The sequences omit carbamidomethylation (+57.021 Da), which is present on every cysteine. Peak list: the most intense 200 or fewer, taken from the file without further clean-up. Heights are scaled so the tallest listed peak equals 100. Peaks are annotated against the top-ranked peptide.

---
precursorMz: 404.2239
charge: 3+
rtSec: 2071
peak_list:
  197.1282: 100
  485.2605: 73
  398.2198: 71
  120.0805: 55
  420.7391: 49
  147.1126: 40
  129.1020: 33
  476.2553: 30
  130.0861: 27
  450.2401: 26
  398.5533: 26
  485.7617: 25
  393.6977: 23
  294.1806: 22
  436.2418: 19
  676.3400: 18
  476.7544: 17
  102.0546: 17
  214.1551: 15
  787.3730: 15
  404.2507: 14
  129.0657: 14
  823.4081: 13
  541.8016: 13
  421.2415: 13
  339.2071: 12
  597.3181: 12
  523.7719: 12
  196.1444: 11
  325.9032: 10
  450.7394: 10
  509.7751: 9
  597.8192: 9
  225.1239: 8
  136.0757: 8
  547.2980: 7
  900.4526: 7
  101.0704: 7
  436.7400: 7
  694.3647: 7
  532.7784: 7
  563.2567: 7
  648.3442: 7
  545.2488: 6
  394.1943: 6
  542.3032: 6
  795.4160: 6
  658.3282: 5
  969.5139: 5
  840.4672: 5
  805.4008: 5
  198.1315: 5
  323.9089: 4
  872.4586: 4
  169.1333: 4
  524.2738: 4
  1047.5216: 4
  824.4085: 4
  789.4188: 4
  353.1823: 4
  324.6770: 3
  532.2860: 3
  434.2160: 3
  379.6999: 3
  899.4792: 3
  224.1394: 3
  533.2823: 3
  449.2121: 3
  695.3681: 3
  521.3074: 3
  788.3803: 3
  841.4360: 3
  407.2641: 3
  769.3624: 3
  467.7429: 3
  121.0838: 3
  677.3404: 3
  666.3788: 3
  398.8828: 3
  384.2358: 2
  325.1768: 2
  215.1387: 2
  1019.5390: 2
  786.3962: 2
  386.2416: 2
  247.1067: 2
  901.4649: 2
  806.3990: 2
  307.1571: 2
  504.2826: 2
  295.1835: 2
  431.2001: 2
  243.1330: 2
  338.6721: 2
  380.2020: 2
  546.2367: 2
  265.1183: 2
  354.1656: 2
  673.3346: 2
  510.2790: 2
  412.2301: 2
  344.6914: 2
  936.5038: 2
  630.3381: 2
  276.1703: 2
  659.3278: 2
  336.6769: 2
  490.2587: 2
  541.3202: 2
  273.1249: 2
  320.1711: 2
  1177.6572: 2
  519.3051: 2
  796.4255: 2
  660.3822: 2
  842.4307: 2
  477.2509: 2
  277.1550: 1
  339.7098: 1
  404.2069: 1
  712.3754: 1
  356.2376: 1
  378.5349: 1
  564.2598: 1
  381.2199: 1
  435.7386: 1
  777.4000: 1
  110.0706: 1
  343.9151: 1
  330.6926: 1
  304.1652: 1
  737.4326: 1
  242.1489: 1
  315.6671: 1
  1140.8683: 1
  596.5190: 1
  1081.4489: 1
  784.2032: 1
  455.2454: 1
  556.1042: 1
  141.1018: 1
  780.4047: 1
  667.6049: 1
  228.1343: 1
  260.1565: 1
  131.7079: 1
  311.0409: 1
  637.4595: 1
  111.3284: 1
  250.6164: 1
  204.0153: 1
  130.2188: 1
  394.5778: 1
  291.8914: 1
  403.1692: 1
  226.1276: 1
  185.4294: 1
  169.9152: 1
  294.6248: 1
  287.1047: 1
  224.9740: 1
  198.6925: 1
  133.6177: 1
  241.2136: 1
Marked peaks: y1 147.1126; y2 294.1806; y3 407.2641; y4 521.3074; y5++ 339.2071; y6 840.4672; y6++ 420.7391; y7 969.5139; y7++ 485.2605; y8++ 541.8016; b2 242.1489; b8++ 532.7784; y1-H2O 129.1020; y1-NH3 130.0861; y2-H2O 276.1703; y2-NH3 277.1550; y4-NH3 504.2826; y5-NH3 660.3822; y5-NH3++ 330.6926; y6-NH3++ 412.2301; y7-H2O++ 476.2553; b2-H2O 224.1394; b2-NH3 225.1239; b3-H2O 353.1823; b3-NH3 354.1656; b5-NH3 673.3346; b5-H2O++ 336.6769; b6-NH3 787.3730; b6-H2O++ 393.6977; b7-H2O 899.4792; b7-NH3 900.4526; b7-H2O++ 450.2401; b8-NH3 1047.5216; b8-H2O++ 523.7719; a1 101.0704; a2 214.1551; precursor-H2O+++ 398.2198; internal-IE-CO 215.1387; internal-NL 228.1343; internal-IE 243.1330; internal-YR 320.1711; internal-RNL 384.2358; internal-EYR-H2O 431.2001; internal-YRN 434.2160; internal-EYR 449.2121; internal-YRNL 547.2980; internal-EYRN 563.2567; E immonium 102.0546; F immonium 120.0805; Y immonium 136.0757; F immonium 13C 121.0838; b2-NH3 13C 226.1276; y2 13C 295.1835; y5++ 13C 339.7098; precursor-H2O+++ 13C 398.5533; y6++ 13C 421.2415; b7-H2O++ 13C 450.7394; y7-H2O++ 13C 476.7544; y7++ 13C 485.7617; b8-H2O++ 13C 524.2738; b8++ 13C 533.2823; y8++ 13C 542.3032; internal-EYRN 13C 564.2598; b6-NH3 13C 788.3803
Top hit: QIEYRNLFK, secure, 99%
Precursor error: -0.6 ppm | Cleavages seen: 8 of 8 | Protein match: Deoxynucleoside triphosphate triphosphohydrolase SAMHD1 (SAMHD1, Q9Y3Z3) | Protein positions: 447-455 | Measured neutral mass: 1209.650 Da | Order not shown by the fragments: none

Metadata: The biological source of the sample is Homo sapiens. Peptides were generated by digestion with trypsin. Fragmentation was done with HCD.